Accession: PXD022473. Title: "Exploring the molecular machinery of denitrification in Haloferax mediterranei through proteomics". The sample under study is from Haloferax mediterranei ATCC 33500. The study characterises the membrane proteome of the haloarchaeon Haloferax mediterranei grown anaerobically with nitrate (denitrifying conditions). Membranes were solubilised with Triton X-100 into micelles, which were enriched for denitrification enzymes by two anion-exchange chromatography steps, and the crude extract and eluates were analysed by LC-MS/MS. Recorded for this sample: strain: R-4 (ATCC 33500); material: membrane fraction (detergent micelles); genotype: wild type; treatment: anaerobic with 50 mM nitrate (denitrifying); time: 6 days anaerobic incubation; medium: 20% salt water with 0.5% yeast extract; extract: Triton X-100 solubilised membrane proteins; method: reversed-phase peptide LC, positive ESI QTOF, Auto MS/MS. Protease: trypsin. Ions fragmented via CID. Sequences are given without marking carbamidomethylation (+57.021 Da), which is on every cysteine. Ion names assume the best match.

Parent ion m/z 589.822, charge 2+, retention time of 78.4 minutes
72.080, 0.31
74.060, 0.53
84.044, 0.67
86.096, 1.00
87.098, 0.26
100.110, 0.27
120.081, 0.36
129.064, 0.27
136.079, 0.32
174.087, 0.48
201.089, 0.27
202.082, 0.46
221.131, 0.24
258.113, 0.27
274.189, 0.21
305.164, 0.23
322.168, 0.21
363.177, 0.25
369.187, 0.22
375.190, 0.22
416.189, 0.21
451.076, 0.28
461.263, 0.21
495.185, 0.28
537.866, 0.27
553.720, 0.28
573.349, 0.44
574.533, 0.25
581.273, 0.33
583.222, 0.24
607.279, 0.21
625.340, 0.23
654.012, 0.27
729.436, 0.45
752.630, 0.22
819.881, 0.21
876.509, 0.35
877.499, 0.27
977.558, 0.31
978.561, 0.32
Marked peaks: 72.080 [immonium V], 74.060 [immonium T], 86.096 [immonium L/I], 120.081 [immonium F], 174.087 [a2], 202.082 [b2], 274.189 [y2], 573.349 [y4], 729.436 [y6], 876.509 [y7], 977.558 [y8], 978.561 [y8 13C]
Proposed sequence: NSTFGVLWVR
Reliability: 99%
Formula: C55H83N15O14
Calculated mass: 1177.6244 Da
Share of listed intensity explained: 41%
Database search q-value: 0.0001
Protein's organism: Haloferax mediterranei
Order not shown by the fragments: N1-S2, G5-V6, L7-W8, V9-R10